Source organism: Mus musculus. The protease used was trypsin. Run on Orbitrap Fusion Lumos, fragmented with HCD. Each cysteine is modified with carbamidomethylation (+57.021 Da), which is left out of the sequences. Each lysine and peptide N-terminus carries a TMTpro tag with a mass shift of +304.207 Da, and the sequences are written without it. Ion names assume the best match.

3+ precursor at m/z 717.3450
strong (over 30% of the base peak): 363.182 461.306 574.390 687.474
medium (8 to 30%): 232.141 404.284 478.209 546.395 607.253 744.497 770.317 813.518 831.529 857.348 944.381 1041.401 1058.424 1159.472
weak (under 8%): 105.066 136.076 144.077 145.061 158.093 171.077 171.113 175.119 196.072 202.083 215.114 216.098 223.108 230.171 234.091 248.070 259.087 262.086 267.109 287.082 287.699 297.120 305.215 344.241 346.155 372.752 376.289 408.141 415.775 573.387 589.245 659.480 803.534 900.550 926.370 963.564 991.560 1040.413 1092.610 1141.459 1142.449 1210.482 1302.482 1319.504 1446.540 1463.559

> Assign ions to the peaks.
175.119 [y1], 232.141 [y2], 363.182 [y3], 478.209 [y4], 607.253 [y5], 770.317 [y6], 857.348 [y7], 944.381 [y8], 1058.424 [y9], 1159.472 [y10], 1319.504 [y11], 1463.559 [y13], 404.284 [b1], 461.306 [b2], 574.390 [b3], 687.474 [b4], 744.497 [b5], 831.529 [b6], 991.560 [b7], 1092.610 [b8], 158.093 [y1-NH3], 215.114 [y2-NH3], 346.155 [y3-NH3], 589.245 [y5-H2O], 926.370 [y8-H2O], 1040.413 [y9-H2O], 1041.401 [y9-NH3], 1141.459 [y10-H2O], 1142.449 [y10-NH3], 1302.482 [y11-NH3], 1446.540 [y13-NH3], 813.518 [b6-H2O], 376.289 [a1], 546.395 [a3], 659.480 [a4], 803.534 [a6], 963.564 [a7], 145.061 [int(GS)], 171.113 [int(GL)], 202.083 [int(NS)], 216.098 [int(TN)], 234.091 [int(CT-CO)], 248.070 [int(SC)], 262.086 [int(CT)], 408.141 [int(YED)], 136.076 [Y immonium], 305.215 [tag ion]

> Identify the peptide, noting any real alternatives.
VGLIGSCTNSSYEDMGR, probability 0.99

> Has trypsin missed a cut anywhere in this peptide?
Count: 0.

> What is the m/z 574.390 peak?
The peak at m/z 574.390 is assigned to b3, which represents the first 3 residues (VGL), charge 1+.